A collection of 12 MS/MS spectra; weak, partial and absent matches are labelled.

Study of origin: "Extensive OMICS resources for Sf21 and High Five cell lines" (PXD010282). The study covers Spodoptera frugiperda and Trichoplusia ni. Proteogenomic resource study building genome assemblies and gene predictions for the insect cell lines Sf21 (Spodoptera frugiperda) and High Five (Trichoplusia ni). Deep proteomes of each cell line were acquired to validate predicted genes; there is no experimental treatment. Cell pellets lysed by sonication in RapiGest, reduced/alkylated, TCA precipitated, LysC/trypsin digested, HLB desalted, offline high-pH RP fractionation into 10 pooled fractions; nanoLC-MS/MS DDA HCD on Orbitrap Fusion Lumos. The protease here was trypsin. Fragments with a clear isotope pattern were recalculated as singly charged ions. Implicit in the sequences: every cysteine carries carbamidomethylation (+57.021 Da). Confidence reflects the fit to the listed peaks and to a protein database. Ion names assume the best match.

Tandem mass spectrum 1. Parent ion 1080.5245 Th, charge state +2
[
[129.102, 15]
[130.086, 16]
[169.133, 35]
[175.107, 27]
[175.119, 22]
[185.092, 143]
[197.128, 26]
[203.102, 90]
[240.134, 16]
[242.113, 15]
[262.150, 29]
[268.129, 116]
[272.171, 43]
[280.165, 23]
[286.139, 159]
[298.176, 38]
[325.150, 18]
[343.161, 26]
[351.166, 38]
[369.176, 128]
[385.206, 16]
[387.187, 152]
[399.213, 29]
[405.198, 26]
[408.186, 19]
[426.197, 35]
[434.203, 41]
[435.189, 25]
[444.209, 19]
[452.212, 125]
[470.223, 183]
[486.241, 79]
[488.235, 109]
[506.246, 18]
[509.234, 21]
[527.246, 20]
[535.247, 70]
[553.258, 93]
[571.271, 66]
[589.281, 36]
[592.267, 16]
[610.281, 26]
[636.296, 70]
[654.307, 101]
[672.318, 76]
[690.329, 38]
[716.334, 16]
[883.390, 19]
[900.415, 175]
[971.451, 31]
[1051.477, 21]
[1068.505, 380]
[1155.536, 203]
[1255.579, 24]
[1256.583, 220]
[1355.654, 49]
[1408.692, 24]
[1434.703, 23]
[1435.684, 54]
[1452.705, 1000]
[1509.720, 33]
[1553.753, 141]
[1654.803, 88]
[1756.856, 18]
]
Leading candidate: no peptide assigned

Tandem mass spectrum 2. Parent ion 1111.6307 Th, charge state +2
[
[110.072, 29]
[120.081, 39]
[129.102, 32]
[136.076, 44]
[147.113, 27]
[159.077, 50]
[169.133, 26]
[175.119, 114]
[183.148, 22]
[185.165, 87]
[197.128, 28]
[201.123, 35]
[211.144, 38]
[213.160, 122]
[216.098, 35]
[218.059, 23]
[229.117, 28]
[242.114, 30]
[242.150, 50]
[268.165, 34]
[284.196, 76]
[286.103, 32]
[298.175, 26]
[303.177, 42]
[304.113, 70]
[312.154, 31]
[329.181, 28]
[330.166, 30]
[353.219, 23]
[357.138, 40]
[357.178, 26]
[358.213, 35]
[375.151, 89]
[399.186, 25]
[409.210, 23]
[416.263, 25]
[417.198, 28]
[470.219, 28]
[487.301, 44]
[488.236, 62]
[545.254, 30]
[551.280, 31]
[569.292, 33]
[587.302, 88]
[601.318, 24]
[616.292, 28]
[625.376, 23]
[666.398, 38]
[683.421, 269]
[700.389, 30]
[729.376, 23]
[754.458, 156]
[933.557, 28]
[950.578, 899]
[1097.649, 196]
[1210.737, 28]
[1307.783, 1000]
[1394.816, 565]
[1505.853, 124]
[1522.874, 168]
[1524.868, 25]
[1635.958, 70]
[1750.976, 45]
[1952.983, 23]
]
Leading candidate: no confident match

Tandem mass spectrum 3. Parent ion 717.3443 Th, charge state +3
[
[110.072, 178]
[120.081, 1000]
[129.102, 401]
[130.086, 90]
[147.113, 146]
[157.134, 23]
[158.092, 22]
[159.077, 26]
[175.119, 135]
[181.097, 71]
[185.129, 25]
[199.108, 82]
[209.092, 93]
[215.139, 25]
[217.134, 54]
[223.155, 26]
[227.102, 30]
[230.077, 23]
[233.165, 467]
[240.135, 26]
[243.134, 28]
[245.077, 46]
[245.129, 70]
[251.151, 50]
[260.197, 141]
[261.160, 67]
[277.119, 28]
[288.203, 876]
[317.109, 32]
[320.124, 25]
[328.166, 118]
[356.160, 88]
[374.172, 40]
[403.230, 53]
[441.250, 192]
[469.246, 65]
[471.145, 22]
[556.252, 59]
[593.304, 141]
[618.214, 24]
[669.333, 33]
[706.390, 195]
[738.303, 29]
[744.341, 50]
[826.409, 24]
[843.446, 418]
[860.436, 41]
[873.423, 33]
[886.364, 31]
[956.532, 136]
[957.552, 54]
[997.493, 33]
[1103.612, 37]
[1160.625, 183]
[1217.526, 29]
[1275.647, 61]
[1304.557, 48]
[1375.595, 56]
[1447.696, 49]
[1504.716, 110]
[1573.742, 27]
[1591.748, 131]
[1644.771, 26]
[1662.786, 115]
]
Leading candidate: no reliable match

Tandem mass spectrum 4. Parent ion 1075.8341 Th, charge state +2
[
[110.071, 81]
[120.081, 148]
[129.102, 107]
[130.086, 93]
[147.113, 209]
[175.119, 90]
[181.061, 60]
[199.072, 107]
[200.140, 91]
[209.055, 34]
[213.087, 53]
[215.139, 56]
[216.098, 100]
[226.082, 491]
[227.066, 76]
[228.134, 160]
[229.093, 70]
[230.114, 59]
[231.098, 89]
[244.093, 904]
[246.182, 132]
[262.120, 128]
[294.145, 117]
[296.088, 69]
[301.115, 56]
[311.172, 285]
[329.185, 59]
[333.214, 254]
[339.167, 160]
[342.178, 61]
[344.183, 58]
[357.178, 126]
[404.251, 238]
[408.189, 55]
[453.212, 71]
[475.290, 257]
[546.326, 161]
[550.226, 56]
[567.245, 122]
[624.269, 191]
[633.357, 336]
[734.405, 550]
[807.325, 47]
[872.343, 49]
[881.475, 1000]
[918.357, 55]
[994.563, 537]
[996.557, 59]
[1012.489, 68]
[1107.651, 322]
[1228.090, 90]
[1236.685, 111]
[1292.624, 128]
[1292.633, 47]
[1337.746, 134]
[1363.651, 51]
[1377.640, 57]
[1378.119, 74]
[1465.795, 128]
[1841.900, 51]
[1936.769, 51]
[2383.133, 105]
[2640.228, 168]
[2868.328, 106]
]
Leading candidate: not identified

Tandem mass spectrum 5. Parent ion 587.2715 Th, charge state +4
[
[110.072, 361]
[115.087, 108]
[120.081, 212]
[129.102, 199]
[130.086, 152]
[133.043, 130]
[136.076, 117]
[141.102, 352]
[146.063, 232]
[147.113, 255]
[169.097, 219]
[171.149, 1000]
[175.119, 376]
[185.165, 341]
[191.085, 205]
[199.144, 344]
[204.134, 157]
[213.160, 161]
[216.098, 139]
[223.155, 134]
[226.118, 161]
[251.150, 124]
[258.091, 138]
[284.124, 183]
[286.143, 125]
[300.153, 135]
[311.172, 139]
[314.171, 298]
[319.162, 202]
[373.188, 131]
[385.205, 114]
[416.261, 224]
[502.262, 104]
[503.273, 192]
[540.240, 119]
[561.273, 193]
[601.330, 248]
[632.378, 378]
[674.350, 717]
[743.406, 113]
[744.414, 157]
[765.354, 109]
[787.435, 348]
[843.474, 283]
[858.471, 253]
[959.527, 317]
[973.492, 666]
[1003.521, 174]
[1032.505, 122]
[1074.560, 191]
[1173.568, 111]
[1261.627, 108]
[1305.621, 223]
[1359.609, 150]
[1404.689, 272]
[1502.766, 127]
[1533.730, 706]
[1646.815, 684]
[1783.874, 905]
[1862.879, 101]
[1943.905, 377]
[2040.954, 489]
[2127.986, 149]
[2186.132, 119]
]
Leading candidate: none found

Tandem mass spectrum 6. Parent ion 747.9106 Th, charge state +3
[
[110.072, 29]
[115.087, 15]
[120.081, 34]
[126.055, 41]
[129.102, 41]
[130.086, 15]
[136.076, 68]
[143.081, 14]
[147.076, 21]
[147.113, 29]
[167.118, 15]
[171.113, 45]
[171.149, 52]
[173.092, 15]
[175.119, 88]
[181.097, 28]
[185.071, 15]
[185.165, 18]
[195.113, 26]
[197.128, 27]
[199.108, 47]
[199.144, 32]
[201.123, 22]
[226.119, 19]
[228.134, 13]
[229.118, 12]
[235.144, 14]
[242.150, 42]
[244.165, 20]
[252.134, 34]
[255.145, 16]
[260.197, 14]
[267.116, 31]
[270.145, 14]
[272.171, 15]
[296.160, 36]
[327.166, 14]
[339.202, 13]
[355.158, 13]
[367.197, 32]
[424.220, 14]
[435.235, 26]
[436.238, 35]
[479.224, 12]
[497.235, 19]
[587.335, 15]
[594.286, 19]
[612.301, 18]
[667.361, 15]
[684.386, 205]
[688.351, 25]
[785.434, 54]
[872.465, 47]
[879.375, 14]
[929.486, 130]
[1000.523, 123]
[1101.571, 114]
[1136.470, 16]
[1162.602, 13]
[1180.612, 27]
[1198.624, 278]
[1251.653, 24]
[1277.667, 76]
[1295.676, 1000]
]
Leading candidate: unassigned

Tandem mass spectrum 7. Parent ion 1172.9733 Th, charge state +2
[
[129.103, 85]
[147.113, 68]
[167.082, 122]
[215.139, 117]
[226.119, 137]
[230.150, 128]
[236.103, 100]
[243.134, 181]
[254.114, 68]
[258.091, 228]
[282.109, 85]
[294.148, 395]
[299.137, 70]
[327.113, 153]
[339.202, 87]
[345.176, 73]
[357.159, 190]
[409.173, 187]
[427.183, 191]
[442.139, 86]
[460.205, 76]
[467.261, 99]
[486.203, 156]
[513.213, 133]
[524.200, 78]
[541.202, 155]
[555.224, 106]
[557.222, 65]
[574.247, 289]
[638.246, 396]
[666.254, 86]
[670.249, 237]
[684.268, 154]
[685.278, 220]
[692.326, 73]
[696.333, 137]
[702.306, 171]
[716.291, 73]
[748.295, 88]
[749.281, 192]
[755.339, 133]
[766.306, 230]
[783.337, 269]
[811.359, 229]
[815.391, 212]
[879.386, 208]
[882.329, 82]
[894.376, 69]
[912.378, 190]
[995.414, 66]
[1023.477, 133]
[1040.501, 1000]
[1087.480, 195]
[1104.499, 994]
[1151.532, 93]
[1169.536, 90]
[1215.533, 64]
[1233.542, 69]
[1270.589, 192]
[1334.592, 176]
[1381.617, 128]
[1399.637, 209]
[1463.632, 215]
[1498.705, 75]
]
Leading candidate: unknown

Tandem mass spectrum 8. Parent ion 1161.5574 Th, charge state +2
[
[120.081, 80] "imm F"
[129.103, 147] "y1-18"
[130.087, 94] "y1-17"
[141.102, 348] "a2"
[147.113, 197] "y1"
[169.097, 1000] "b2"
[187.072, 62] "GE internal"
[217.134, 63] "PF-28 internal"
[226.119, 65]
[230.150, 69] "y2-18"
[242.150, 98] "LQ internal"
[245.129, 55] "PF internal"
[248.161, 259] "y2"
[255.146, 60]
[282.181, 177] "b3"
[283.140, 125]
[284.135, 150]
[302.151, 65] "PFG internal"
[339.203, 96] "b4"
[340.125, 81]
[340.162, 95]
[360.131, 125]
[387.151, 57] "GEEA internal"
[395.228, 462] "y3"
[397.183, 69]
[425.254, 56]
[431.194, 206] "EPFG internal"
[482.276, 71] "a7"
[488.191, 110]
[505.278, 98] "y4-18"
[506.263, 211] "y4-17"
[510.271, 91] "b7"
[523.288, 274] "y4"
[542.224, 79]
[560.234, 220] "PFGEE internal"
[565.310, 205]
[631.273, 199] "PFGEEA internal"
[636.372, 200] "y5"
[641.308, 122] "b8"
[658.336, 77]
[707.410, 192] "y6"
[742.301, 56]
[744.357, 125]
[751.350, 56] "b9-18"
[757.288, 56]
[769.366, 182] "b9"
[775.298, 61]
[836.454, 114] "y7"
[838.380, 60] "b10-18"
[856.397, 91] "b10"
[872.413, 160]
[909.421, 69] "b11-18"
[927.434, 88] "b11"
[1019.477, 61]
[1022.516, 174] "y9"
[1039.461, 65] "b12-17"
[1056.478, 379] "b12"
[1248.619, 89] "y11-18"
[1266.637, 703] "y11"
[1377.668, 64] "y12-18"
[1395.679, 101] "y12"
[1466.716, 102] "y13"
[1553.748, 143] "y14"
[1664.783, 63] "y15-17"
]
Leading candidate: PAIGGGGMQSAEPFGEEALQFTK, 90%
Molecular formula: C102H156N26O34S
Matched intensity: 81%
Order taken from the database: P1-A2, P13-F14, G15-E16

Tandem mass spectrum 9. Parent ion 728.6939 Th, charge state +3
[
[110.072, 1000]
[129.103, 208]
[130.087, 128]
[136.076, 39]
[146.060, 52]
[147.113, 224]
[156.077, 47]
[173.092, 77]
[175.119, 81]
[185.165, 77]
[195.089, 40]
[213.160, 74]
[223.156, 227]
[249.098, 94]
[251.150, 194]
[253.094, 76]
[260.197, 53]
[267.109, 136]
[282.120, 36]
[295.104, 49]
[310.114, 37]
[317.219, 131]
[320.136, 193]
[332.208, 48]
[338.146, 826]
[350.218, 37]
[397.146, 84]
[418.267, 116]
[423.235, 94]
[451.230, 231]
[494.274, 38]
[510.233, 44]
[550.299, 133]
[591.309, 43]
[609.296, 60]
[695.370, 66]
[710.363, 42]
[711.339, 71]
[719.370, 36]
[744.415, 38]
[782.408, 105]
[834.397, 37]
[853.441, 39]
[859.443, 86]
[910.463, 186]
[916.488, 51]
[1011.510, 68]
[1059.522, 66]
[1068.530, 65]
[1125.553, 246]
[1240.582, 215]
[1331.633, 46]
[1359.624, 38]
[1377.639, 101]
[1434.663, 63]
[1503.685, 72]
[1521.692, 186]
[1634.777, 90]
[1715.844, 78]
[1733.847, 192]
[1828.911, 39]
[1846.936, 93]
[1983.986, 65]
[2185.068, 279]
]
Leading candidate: none found

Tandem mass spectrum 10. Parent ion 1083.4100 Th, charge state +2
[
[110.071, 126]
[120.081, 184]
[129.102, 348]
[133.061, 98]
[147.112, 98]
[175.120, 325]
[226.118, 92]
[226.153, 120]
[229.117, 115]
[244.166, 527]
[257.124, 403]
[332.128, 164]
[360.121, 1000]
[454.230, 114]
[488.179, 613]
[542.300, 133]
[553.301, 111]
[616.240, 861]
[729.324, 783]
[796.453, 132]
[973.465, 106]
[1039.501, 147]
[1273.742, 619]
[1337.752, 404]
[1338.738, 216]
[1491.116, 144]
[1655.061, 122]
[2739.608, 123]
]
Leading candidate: not identified

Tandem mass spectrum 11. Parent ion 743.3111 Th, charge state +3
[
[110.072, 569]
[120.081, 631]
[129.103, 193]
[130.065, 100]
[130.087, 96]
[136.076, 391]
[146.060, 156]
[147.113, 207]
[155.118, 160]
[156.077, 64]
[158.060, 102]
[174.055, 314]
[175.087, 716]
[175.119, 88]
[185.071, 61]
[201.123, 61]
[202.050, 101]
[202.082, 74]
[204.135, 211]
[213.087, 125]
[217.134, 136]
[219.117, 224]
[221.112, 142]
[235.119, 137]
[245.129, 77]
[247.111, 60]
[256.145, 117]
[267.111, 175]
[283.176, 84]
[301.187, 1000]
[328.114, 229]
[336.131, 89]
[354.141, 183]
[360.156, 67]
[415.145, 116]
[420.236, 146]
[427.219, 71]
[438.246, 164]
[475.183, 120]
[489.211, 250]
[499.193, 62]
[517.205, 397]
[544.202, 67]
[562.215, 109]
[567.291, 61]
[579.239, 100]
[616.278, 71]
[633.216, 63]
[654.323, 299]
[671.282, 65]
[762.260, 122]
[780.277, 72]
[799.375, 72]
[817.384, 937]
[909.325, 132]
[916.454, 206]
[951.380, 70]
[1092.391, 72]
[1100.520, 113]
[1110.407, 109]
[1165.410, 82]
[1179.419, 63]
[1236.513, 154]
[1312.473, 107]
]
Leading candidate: no peptide assigned

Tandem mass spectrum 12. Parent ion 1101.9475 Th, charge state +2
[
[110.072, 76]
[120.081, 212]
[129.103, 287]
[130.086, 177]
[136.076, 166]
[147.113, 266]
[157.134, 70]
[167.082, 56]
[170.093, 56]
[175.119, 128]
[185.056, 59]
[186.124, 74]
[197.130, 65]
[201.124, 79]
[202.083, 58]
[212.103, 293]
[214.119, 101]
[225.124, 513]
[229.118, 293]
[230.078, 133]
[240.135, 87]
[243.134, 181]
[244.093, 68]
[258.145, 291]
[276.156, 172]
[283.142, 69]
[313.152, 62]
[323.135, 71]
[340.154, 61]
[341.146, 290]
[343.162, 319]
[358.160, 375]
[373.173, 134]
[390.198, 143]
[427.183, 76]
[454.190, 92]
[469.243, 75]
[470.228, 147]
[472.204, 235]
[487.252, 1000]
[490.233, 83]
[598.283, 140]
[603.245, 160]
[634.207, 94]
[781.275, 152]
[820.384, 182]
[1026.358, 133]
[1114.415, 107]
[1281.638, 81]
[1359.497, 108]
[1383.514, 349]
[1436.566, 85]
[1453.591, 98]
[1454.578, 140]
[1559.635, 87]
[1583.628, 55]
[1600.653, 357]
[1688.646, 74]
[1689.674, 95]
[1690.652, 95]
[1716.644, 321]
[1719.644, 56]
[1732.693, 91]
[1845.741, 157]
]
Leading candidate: unidentified